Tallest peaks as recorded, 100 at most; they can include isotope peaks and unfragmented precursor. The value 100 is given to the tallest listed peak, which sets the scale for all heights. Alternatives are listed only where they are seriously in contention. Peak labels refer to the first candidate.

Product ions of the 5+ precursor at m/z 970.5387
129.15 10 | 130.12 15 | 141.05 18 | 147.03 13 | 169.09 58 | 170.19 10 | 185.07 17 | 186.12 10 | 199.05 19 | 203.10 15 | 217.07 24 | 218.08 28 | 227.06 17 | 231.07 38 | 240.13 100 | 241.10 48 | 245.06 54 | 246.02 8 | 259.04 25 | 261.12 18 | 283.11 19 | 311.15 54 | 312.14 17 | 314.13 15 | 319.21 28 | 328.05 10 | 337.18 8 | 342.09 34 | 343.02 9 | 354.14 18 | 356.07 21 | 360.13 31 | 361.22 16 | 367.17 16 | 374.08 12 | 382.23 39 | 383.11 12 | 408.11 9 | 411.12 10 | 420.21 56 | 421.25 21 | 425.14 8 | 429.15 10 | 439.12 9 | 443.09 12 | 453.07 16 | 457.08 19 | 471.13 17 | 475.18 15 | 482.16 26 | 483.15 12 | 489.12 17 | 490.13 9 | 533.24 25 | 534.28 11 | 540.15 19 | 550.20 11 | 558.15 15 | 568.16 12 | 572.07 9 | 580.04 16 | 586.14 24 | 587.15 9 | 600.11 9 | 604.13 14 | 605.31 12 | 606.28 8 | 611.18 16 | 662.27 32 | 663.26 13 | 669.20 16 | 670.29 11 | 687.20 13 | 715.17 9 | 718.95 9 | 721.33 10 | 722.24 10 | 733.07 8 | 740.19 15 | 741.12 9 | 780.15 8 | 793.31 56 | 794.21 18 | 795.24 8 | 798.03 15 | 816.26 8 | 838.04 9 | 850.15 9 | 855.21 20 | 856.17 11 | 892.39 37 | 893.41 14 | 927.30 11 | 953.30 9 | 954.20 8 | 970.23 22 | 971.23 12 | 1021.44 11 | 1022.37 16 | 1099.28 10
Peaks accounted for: no ion series assigned
Top hit: none found
Observed mass: 4847.657 Da

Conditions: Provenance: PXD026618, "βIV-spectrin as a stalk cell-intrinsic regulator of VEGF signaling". The sample is from Mus musculus. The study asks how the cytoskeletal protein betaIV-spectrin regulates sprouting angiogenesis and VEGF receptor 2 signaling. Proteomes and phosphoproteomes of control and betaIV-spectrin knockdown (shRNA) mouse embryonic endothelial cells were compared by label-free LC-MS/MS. Recorded on Orbitrap Fusion Lumos. Fragments were measured at unit resolution, so match them within 0.5 m/z.